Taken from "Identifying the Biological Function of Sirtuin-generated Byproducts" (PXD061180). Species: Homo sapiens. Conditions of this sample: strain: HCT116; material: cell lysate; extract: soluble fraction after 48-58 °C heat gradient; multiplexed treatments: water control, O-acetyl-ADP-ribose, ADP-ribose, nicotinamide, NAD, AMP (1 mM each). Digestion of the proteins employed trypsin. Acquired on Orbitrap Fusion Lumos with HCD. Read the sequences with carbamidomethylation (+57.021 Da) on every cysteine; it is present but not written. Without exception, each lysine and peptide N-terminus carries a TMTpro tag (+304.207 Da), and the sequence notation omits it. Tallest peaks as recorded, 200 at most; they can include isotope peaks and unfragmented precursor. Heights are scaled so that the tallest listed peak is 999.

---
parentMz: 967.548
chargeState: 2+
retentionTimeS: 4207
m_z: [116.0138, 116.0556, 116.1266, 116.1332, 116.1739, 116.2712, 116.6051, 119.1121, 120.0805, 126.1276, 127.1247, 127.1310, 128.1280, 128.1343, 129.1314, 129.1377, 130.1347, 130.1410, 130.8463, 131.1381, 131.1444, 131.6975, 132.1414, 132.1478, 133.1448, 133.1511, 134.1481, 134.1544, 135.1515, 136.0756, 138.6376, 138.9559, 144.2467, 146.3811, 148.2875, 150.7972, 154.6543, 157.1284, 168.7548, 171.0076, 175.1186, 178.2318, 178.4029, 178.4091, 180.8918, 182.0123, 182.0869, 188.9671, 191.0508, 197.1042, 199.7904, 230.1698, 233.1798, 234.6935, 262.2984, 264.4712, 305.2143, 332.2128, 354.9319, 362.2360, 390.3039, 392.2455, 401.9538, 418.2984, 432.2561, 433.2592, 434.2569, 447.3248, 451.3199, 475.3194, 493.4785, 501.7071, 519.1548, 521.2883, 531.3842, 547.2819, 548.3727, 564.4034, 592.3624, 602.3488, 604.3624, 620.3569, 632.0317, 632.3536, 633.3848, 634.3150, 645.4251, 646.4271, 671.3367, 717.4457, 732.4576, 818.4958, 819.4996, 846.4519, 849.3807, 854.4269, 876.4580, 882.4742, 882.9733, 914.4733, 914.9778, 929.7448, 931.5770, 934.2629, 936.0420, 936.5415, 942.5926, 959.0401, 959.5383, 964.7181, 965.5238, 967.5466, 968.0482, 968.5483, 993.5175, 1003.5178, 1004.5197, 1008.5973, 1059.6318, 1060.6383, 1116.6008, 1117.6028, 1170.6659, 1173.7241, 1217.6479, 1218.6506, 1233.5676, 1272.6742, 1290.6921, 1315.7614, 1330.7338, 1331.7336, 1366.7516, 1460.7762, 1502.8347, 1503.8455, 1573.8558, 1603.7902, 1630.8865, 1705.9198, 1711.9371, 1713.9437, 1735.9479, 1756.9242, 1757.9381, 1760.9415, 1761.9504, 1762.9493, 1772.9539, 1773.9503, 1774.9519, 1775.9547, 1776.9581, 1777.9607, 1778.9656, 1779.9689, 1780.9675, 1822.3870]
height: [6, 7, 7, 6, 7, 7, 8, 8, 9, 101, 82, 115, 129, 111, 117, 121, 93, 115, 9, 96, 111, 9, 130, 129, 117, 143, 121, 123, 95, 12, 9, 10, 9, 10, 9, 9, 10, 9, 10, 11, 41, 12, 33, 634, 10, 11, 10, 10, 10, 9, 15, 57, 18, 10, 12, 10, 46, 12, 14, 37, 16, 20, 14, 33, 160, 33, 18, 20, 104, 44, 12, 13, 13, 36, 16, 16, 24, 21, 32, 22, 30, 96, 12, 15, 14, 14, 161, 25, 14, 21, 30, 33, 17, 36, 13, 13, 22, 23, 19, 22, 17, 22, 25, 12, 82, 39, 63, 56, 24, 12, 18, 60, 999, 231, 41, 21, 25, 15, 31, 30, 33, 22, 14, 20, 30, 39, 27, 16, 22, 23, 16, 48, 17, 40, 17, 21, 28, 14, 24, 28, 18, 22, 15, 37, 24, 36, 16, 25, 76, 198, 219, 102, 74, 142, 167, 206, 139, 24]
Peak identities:
175.1186: y1 +R
432.2561: y4 +TGV
547.2819: y5 +D
634.3150: y6 +S
1003.5178: y9 +QIQ
1116.6008: y10 +L
1217.6479: y11 +T
1330.7338: y12 +L
362.2360: b1 +G
475.3194: b2 +I
604.3624: b3 +E
717.4457: b4 +L
818.4958: b5 +T
931.5770: b6 +L
1059.6318: b7 +Q
1502.8347: b11
447.3248: a2
959.0401: p-NH3^2
967.5466: p^2
305.2143: tag ion
126.1276: tag reporter
127.1247: tag reporter
127.1310: tag reporter
128.1280: tag reporter
128.1343: tag reporter
129.1314: tag reporter
129.1377: tag reporter
130.1347: tag reporter
130.1410: tag reporter
131.1381: tag reporter
131.1444: tag reporter
132.1414: tag reporter
132.1478: tag reporter
133.1448: tag reporter
133.1511: tag reporter
134.1481: tag reporter
134.1544: tag reporter
135.1515: tag reporter
433.2592: y4 13C
819.4996: b5 13C
959.5383: p-NH3^2 13C
1004.5197: y9 13C
1060.6383: b7 13C
1117.6028: y10 13C
1218.6506: y11 13C
1503.8455: b11 13C
Potential peptides:
#1 GIELTLQIQSDTGVR	99%
Calculated monoisotopic mass: 1933.0805 Da | Share of listed intensity explained: 36% | From protein: Serine hydroxymethyltransferase, cytosolic (SHMT1, P34896) | Taxon: Homo sapiens | Order not shown by the fragments: I8-Q9, T12-V14